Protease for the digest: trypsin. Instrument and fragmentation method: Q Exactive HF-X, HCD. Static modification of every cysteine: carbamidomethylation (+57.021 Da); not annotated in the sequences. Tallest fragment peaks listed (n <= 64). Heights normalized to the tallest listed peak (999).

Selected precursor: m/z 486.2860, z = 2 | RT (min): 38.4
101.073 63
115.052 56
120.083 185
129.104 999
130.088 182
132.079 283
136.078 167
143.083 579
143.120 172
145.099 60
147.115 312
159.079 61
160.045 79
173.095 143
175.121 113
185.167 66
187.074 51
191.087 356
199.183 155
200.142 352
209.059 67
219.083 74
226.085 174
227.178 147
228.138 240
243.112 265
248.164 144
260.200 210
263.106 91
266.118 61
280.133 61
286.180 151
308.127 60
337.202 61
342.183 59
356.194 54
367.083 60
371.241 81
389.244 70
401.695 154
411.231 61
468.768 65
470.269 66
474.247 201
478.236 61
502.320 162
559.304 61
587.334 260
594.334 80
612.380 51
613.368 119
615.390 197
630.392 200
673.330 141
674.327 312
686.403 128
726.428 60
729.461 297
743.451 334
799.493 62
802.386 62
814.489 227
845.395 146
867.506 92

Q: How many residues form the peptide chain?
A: 8 residues in total.

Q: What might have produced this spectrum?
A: NQVQIEIK
Estimated confidence: 99%

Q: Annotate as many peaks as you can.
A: 101.073: Q immonium | 129.104: y1-H2O | 130.088: y1-NH3 | 147.115: y1 | 226.085: b2-NH3 | 243.112: b2 | 260.200: y2 | 342.183: b3 | 389.244: y3 | 612.380: y5-H2O | 613.368: y5-NH3 | 630.392: y5 | 729.461: y6

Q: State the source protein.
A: Diguanylate cyclase (RAK27_11110, A0AAW9K4U4, Carnobacterium maltaromaticum), residues 245 to 252.